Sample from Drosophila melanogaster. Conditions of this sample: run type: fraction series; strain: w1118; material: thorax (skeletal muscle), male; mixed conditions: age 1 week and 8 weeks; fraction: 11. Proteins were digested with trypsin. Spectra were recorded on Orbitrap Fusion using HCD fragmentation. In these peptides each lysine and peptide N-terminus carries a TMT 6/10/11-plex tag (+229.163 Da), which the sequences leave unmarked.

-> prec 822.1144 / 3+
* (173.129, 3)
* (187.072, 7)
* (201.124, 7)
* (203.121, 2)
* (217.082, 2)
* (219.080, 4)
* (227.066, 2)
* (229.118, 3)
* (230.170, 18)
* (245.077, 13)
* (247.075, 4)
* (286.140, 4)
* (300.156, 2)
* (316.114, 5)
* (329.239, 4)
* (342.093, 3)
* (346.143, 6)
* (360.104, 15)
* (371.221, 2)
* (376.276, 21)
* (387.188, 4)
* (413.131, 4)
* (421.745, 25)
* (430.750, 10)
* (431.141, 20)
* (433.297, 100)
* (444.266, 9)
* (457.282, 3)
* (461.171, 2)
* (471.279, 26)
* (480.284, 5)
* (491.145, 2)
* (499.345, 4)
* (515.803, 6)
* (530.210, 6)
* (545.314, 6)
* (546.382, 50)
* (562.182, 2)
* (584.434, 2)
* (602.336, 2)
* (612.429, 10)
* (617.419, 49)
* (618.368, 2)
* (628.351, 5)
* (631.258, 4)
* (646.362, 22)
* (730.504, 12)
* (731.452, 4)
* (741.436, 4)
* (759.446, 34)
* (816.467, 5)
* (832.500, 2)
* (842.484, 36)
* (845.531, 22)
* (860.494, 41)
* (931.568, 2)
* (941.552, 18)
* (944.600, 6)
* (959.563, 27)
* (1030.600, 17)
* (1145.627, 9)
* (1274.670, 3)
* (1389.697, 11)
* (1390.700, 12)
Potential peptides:
* VDTTLTVADEDMVDIALGK	very strong
Modified residues: only the fixed ones; Elemental formula: C101[13C]8H184N22[15N]2O37S; Monoisotopic mass: 2463.3184 Da; Share of listed intensity explained: 85%; Cleavages seen: 18 of 18; Measured neutral mass: 2463.321 Da
Fragment annotation: 173.129 (internal TV-CO), 187.072 (internal AD), 201.124 (internal TV), 217.082 (internal DT), 219.080 (internal DM-CO), 227.066 (internal DE-H2O), 229.118 (internal DI), 230.170 (tag ion), 245.077 (internal DE), 247.075 (internal DM), 286.140 (internal VAD), 300.156 (internal DIA), 316.114 (internal ADE), 329.239 (b1), 342.093 (internal DED-H2O), 346.143 (internal DMV), 360.104 (internal DED), 376.276 (y1), 387.188 (internal TVAD), 431.141 (internal ADED), 433.297 (y2), 444.266 (b2), 461.171 (internal DMVD), 491.145 (internal DEDM), 545.314 (b3), 546.382 (y3), 617.419 (y4), 618.368 (a4), 628.351 (b4-H2O), 646.362 (b4), 730.504 (y5), 731.452 (a5), 741.436 (b5-H2O), 759.446 (b5), 832.500 (a6), 842.484 (b6-H2O), 845.531 (y6), 860.494 (b6), 931.568 (a7), 941.552 (b7-H2O), 944.600 (y7), 959.563 (b7), 1030.600 (b8), 1145.627 (b9), 1274.670 (b10), 1389.697 (b11), 1390.700 (b11 isotope)